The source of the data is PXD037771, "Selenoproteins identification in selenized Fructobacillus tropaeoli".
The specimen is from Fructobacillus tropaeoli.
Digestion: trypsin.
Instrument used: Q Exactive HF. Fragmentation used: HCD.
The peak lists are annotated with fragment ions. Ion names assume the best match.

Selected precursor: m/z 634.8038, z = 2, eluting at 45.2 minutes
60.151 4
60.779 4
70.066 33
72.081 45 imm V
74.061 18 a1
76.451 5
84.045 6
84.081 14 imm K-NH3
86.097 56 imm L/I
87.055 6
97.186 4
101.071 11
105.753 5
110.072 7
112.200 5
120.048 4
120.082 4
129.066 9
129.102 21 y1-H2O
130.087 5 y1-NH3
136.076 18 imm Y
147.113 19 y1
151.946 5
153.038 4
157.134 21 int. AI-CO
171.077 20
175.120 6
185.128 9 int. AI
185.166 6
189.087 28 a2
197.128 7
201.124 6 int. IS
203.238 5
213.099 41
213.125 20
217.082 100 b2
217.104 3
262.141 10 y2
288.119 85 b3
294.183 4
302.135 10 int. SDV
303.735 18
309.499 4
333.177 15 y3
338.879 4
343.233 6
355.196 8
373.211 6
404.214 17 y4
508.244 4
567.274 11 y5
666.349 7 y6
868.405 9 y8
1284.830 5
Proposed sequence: TDAISDVYAADK (near certain)
Modifications: none
Chemical formula: C54H85N13O22
Mass error: -0.1 ppm
Cleavages seen: 9 of 11
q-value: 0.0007
Protein: Glucose-6-phosphate 1-dehydrogenase (zwf, A0ABN9YYD4)
Measured neutral mass: 1267.593 Da
Peptide ends: one end was not made by the enzyme